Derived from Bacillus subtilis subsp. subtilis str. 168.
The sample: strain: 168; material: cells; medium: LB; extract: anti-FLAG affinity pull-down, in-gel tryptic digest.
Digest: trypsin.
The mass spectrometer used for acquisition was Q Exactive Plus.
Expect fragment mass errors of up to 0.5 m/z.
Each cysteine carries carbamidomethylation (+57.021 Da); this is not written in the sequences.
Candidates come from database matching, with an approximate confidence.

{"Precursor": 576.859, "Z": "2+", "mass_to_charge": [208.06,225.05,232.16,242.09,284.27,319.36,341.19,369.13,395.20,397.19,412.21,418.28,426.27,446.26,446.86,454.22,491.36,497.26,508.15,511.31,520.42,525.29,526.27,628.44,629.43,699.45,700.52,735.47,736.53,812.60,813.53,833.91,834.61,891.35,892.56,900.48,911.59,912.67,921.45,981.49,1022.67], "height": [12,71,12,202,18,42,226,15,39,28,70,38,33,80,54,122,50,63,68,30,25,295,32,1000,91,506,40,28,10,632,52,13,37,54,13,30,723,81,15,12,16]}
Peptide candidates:
#1 LQVLAPIVSGR 0.99
Calculated monoisotopic mass: 1151.7026 Da
Taxon: Bacillus subtilis
Measured neutral mass: 1151.703 Da
Residues the ladder does not order: P6-I7, G10-R11
Annotated peaks: 225.05 -> b2-NH3, 232.16 -> y2, 242.09 -> b2, 319.36 -> y3, 341.19 -> b3, 418.28 -> y4, 426.27 -> a4, 454.22 -> b4, 520.42 -> y10^2+, 525.29 -> b5, 526.27 -> b5 M+1, 628.44 -> y6, 629.43 -> y6 M+1, 699.45 -> y7, 700.52 -> y7 M+1, 735.47 -> b7, 736.53 -> b7 M+1, 812.60 -> y8, 813.53 -> y8 M+1, 834.61 -> b8, 911.59 -> y9, 912.67 -> y9 M+1